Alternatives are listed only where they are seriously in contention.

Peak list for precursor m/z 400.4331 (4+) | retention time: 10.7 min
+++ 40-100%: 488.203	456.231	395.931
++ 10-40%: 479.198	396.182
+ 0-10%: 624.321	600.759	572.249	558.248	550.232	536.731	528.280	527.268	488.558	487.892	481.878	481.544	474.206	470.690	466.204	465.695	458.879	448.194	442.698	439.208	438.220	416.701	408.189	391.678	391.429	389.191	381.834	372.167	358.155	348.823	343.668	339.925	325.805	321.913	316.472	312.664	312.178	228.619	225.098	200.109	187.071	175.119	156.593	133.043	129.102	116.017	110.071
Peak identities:
y1 +R	175.119
y2 +H	312.178
y2^2+	156.593
y3^2+ +S	200.109
y4 +G	456.231
y4^2+	228.619
y5 +A	527.268
y6 +P	624.321
y6^2+	312.664
y10^2+	550.232
y12^3+ +FK	458.879
y13^3+ +S	487.892
b2 +HS	225.098
b3 +F	372.167
b6^2+ +KGE	343.668
b7^2+ +E	408.189
b8^2+ +C[+57.0215]	488.203
b8^3+	325.805
b9^2+ +P	536.731
b9^3+	358.155
b10^2+ +A	572.249
b10^3+	381.834
b11^2+ +G	600.759
y4-H2O	438.220
y4-NH3	439.208
y8-H2O^2+	448.194
b8-H2O^2+	479.198
parent-H2O^4+	395.931
parent-NH3^4+	396.182
int GE	187.071
imm. H	110.071
imm. C(cam)	133.043
Candidate peptides:
  HSFKGEEC[+57.0215]PAGSHR (almost certain)
Molecular formula: C66H99N23O22S
Theoretical neutral mass: 1597.7056 Da
Precursor error: -1.4 ppm
Cleavages seen: 12 of 13
Order not fixed by the main ion series: G5-E6

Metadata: Recorded for this sample: run type: standard. Ion dissociation was performed by HCD. The sample consists of synthetic peptides.